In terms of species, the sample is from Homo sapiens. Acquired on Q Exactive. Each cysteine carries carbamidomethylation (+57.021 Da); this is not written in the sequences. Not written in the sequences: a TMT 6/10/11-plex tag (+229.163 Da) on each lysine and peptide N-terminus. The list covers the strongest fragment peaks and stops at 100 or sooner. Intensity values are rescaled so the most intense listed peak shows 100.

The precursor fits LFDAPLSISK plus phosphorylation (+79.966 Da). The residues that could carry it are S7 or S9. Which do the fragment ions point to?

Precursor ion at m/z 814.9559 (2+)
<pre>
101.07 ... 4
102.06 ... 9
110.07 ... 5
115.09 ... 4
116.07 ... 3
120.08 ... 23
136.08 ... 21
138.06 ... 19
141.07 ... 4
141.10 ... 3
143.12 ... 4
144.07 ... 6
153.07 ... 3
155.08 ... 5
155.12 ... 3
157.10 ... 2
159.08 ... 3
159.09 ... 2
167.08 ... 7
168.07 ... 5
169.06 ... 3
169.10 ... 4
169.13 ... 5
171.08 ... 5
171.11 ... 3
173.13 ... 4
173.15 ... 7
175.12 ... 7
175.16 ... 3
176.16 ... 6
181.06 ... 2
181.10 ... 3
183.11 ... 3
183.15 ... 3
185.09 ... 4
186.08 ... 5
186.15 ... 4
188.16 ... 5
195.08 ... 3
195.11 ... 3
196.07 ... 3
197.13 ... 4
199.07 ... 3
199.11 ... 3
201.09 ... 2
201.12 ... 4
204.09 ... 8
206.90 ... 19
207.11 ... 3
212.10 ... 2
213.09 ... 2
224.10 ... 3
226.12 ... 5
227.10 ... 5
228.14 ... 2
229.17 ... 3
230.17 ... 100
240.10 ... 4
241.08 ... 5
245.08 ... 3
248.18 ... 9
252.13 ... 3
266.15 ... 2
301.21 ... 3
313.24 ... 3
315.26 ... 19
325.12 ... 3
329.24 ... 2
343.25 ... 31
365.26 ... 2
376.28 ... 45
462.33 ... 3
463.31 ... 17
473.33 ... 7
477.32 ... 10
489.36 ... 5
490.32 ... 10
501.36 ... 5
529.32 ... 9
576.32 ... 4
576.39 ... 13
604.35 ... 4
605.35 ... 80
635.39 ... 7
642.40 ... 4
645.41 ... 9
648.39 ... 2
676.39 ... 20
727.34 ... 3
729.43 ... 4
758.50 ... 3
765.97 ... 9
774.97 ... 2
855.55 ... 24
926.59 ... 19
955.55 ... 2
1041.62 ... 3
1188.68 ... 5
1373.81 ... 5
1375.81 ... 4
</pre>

On the basis of y2 at 463.31 and y3 at 576.39, the site that fits is S7, not S9. The peptide is LFDAPLS[Phospho]ISK; the site is S7.

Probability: 0.99
Assignments: 376.28: y1, 463.31: y2, 576.39: y3, 343.25: b1, 490.32: b2, 605.35: b3, 676.39: b4, 645.41: y4-98, 758.50: y5-98, 855.55: y6-98, 926.59: y7-98, 1041.62: y8-98, 1188.68: y9-98, 955.55: b7-98, 315.26: a1, 462.33: a2, 648.39: a4, 765.97: p-98(2+), 141.10: internal AP-28, 169.10: internal AP, 173.13: internal IS-28, 183.11: internal IS-18, 201.12: internal IS, 120.08: immonium F, 230.17: cleaved tag